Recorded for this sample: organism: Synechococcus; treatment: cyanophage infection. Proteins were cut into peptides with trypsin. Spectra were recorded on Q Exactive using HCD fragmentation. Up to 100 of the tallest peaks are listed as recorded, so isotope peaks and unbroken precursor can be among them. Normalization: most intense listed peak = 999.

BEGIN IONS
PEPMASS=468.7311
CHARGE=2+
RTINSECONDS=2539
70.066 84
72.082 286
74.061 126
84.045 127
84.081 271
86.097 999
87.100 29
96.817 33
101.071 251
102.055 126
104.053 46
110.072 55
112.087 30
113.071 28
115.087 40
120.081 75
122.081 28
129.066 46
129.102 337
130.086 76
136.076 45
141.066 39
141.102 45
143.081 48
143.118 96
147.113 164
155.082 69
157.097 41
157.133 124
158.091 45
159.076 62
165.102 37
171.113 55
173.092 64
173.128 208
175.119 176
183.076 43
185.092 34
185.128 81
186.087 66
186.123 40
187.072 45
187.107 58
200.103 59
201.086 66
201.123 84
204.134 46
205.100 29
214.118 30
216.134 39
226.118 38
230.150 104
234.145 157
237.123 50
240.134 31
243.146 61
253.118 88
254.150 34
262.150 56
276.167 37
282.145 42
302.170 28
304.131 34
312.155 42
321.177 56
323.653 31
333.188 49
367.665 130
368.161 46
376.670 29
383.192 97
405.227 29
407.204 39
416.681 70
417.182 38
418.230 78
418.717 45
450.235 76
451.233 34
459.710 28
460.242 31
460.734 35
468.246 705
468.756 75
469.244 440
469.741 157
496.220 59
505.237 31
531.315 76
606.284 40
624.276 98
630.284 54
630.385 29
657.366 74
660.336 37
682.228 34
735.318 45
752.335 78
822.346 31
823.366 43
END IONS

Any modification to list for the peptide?
Yes, it carries dioxidation on M5.

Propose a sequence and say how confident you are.
LAQQM(diox)ASR
Assignment confidence: 90%

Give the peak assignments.
  84.045 immonium Q-NH3
  86.097 immonium L/I
  87.100 immonium L/I iso1
  101.071 immonium Q
  104.053 immonium M
  112.087 immonium R-NH3
  157.133 a2
  158.091 y1-NH3
  175.119 y1
  185.128 b2
  262.150 y2
  304.131 y5-NH3 2+
  333.188 y3
  367.665 y6-H2O 2+
  368.161 y6-NH3 2+
  376.670 y6 2+
  496.220 y4
  624.276 y5
  752.335 y6
  823.366 y7

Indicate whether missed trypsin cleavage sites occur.
No.